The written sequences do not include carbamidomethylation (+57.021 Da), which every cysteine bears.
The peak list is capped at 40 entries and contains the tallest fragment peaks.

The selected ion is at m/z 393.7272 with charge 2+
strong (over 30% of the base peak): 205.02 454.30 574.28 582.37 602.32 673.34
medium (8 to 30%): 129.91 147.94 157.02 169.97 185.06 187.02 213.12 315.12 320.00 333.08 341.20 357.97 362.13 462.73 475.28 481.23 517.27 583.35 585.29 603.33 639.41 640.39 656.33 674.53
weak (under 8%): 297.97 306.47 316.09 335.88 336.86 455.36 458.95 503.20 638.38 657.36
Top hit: IARIQGE
Certainty: 99%
Other candidates: none found
Modifications: none; Chemical formula: C33H59N11O11; Monoisotopic mass: 785.4396 Da; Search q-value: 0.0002; Protein match: P25 protein (obr1, P30821); Position in protein: 187-193; Observed mass: 785.440 Da; Order not shown by the fragments: none
Ion assignments: 147.94 [y1], 157.02 [a2], 185.06 [b2], 187.02 [y2-H2O], 205.02 [y2], 315.12 [y3-H2O], 333.08 [y3], 341.20 [b3], 454.30 [b4], 455.36 [b4 13C], 582.37 [b5], 583.35 [b5 13C], 585.29 [y5-NH3], 602.32 [y5], 603.33 [y5 13C], 639.41 [b6], 640.39 [b6 13C], 656.33 [y6-NH3], 657.36 [y6-NH3 13C], 673.34 [y6], 674.53 [y6 13C]

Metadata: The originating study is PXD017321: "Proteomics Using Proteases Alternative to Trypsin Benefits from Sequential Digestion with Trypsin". Organism(s): Schizosaccharomyces pombe OY26. Recorded for this sample: strain: oy26; material: whole cell lysate; extract: in-gel digest with GluC. The sample was digested using Glu-C. The spectra come from LTQ Orbitrap Elite, and fragmentation was by CID. Expect fragment mass errors of up to 0.5 m/z.